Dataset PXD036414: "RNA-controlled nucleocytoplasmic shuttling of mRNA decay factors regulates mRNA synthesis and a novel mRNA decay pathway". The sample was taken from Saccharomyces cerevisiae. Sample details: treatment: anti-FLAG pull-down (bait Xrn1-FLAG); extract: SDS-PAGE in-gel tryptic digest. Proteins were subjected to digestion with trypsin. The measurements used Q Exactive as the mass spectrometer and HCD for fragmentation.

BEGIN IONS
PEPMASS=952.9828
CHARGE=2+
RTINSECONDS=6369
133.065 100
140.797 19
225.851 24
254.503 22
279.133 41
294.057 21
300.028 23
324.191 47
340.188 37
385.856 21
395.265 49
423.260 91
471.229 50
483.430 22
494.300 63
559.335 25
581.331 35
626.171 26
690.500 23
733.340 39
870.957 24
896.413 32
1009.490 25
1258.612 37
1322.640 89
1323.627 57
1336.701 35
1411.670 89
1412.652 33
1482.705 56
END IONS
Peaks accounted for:
ion	m/z
y7	733.340
y8	896.413
y9	1009.490
y13	1411.670
y14	1482.705
b3	324.191
b4	423.260
b5	494.300
b6	581.331
a4	395.265
Proposed sequence: [Gln->pyro-Glu]-QVLVASSEVLYAEAADEK 90%
Modified residues: cyclisation to pyroglutamate on the N-terminus
Formula: C84H133N19O31
Mass error: +5.0 ppm
Matched intensity: 42%
Bond coverage: 7 of 17
Measured neutral mass: 1903.951 Da